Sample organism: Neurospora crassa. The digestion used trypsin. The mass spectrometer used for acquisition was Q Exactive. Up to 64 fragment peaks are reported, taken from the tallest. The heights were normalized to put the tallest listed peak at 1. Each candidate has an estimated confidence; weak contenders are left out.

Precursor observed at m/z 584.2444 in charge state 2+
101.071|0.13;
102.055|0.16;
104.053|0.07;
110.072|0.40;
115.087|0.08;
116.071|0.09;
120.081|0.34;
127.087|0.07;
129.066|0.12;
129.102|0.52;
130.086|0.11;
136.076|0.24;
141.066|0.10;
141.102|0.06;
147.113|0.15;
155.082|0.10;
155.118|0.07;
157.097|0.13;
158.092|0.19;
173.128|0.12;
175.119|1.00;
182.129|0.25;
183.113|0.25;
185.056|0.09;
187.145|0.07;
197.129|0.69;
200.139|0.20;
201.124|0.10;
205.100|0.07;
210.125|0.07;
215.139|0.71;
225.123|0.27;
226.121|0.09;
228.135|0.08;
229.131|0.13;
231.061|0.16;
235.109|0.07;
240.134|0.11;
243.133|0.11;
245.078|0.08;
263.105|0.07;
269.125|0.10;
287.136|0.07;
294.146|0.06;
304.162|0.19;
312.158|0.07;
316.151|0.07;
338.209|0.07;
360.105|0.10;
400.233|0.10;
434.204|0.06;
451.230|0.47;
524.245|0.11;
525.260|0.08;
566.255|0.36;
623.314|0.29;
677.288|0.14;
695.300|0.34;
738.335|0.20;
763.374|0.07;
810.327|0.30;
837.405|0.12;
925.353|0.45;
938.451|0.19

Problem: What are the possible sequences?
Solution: ELDDEDFER, probability 99%

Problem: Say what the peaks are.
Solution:
175.119 → y1 +R
304.162 → y2 +E
451.230 → y3 +F
566.255 → y4 +D
695.300 → y5 +E
810.327 → y6 +D
925.353 → y7 +D
243.133 → b2 +EL
158.092 → y1-NH3
287.136 → y2-NH3
434.204 → y3-NH3
677.288 → y5-H2O
225.123 → b2-H2O
102.055 → a1
215.139 → a2
231.061 → DD internal
235.109 → DF-CO internal
245.078 → DE internal
263.105 → DF internal
360.105 → DDE internal
120.081 → F immonium

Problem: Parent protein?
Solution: Nucleolar protein 58 (nop-58, Q8X066), residues 501 to 509.

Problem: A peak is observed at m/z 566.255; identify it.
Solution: The peak at m/z 566.255 is y4: the last 4 residues (DFER), charge 1+.

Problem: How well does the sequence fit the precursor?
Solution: Expected m/z 584.2437; deviation +1.3 ppm.

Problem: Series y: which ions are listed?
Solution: y1, y2, y3, y4, y5, y6 and y7.